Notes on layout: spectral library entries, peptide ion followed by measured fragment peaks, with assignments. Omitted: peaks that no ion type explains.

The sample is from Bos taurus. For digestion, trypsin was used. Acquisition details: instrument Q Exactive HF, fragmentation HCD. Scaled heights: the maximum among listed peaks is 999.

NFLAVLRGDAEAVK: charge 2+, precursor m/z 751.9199
147.112	999	y_1+
234.125	668	a_2+
246.181	427	y_2+
262.119	541	b_2+
317.218	334	y_3+
375.203	447	b_3+
517.300	253	y_5+
986.530	334	b_9+
1057.587	169	b_10+
1128.628	242	y_11+
1186.617	401	b_11+
1257.651	488	b_12+
1356.721	281	b_13+
Confidence: secure

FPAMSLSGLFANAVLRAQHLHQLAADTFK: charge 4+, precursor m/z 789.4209
147.113	564	y_1+
217.133	951	a_2+
245.128	944	b_2+
258.146	238	int(LSG)
290.117	212	int(AMS)
294.180	297	y_2+
300.137	392	int(PAM)
316.164	999	b_3+
395.230	761	y_3+
447.204	381	b_4+
515.771	322	y_9++
581.293	264	y_5+
652.331	239	y_6+
765.413	445	y_7+
836.780	324	y_23+++
874.484	247	y_24+++
876.460	259	y_8-NH3+
893.480	467	y_8+
904.463	238	b_9+
1030.525	404	y_9+
1126.112	290	y_20++
1211.153	210	y_22++
Confidence: secure